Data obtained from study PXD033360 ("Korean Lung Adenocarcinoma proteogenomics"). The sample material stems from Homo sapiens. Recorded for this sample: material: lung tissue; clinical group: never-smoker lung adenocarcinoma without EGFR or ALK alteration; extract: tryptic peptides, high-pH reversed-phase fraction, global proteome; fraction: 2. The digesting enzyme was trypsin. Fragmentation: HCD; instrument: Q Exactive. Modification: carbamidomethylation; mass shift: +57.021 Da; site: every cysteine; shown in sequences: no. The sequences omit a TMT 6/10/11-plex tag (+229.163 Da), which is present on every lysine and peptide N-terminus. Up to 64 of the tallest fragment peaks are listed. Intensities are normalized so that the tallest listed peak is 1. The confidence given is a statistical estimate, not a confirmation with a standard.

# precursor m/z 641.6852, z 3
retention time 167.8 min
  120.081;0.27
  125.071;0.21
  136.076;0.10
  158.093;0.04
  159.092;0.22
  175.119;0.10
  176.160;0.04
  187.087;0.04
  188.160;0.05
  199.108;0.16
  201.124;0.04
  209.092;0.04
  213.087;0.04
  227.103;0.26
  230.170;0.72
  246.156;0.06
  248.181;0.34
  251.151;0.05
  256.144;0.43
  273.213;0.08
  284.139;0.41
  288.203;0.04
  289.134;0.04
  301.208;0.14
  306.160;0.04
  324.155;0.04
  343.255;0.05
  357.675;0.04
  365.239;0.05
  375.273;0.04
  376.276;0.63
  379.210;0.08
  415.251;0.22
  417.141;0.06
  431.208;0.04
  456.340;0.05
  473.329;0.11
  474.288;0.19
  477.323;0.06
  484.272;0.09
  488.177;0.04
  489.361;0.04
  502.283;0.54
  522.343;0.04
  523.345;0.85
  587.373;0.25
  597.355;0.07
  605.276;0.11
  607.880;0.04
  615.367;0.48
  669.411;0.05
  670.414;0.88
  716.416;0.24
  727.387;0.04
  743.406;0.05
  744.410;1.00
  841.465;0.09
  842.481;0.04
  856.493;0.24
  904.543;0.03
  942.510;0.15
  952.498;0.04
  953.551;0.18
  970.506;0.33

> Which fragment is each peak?
- 376.276: y1 +K
- 523.345: y2 +F
- 670.414: y3 +F
- 856.493: y4 +W
- 953.551: y5 +P
- 301.208: b1 +A
- 415.251: b2 +N
- 502.283: b3 +S
- 615.367: b4 +L
- 744.410: b5 +E
- 841.465: b6 +P
- 970.506: b7 +E
- 484.272: b3-H2O
- 597.355: b4-H2O
- 727.387: b5-NH3
- 952.498: b7-H2O
- 273.213: a1
- 474.288: a3
- 587.373: a4
- 716.416: a5
- 942.510: a7
- 199.108: internal EP-CO
- 201.124: internal SL
- 209.092: internal EP-H2O
- 227.103: internal EP
- 256.144: internal PW-CO
- 284.139: internal PW
- 324.155: internal PEP
- 431.208: internal PWF
- 120.081: imm. F
- 159.092: imm. W
- 230.170: cleaved tag

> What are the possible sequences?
{"ANSLEPEPWFFK": 0.99}

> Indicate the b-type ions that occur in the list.
b1, b2, b3, b4, b5, b6 and b7.

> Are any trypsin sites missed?
No, none.

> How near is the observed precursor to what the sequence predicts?
Error -0.3 ppm vs. calculated m/z 641.6854.